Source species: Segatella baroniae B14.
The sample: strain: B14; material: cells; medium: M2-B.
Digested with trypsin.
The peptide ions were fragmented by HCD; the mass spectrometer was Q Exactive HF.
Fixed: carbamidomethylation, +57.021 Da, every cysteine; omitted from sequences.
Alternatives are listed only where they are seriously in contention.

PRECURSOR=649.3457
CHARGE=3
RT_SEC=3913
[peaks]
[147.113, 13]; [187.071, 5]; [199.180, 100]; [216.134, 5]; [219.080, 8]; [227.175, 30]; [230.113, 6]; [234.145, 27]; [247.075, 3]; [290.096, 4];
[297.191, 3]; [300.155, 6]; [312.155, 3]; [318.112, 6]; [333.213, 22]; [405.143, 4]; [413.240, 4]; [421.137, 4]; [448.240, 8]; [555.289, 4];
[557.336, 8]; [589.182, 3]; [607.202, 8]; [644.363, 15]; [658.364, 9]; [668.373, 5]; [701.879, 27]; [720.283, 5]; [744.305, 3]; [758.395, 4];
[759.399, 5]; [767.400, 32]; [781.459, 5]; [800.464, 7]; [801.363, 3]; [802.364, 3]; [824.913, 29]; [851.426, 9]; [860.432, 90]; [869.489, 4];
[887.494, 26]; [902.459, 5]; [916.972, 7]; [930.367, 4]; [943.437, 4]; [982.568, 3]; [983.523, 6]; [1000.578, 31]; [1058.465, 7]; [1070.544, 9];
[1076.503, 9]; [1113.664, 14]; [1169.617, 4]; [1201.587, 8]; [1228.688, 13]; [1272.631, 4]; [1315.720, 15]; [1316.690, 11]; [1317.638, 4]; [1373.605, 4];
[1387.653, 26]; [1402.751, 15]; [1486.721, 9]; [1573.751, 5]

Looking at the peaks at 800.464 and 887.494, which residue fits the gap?
The separation is 87.030, consistent with serine (S) at residue mass 87.032.

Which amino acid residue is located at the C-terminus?
Residue: lysine (K).

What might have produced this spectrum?
- LIADMSSDILSRPVDVSK [firm]

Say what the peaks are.
199.180: a2
860.432: y16^2+
767.400: y14^2+
1000.578: y9
227.175: b2
824.913: y15^2+
701.879: y13^2+
234.145: y2
887.494: y8
333.213: y3
1315.720: y12
1402.751: y13
644.363: y6
1113.664: y10
147.113: y1
1228.688: y11
851.426: y16-H2O^2+
658.364: y12^2+
448.240: y4
557.336: y10^2+
219.080: internal MS
916.972: y17^2+
800.464: y7
300.155: internal IAD
318.112: internal ADM
216.134: y2-H2O
187.071: internal AD
421.137: internal DMSS
405.143: internal ADMS
290.096: internal SSD
758.395: y14-H2O^2+
413.240: b4
869.489: y8-H2O
312.155: internal PVD
247.075: internal DM
982.568: y9-H2O

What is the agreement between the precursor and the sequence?
The deviation from the calculated m/z of 649.3470 is -1.9 ppm.

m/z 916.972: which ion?
Ion y17^2+ is the peak at m/z 916.972: the last 17 residues (IADMSSDILSRPVDVSK), charge 2+.